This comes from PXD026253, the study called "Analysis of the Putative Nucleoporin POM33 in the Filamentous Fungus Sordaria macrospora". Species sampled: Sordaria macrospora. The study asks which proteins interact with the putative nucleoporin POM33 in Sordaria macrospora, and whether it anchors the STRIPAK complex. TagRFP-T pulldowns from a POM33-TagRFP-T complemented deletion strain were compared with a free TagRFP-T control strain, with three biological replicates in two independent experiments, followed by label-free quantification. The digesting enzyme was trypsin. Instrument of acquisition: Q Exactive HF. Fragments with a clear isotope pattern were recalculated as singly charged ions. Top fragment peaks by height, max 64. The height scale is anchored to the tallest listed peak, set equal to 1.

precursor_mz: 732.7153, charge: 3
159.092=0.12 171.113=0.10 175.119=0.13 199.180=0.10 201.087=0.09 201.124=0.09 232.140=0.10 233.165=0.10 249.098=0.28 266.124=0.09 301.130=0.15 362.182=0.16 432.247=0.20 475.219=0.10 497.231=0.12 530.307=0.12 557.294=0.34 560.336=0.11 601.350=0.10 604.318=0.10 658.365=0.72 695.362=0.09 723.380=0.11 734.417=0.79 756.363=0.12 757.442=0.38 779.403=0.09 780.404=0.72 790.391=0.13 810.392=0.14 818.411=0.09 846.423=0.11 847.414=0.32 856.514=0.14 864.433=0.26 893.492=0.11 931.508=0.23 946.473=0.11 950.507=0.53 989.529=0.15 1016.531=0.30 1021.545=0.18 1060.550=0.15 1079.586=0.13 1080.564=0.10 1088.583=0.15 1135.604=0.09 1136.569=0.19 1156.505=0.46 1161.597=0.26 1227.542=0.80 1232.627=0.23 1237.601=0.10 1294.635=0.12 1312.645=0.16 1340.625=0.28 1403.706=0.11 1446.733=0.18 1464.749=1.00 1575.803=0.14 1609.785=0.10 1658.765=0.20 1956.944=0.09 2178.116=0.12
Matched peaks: 1227.542 b10 | 658.365 y8 | 1156.505 b9 | 757.442 y9 | 1340.625 b11 | 301.130 b2 | 856.514 y10 | 175.119 y1 | 530.307 y6 | 601.350 y7
ID: YHVIDHEFDAIVVGAGGAGLR
Confidence: 90%
Mods: none | Formula: C99H150N28O29 | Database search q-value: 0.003 | From protein: Succinate dehydrogenase [ubiquinone] flavoprotein subunit, mitochondrial (SMACR_01605, A0A8S9A099) | Protein positions: 56-76 | Precursor neutral mass: 2195.124 Da
Further peaks fit a co-eluting peptide: QHILEWGVATEEELKGLDK [z=3] - 266.124 b2 | 432.247 y4 | 864.433 b7 | 931.508 y8 | 1060.550 y9 | 1161.597 y10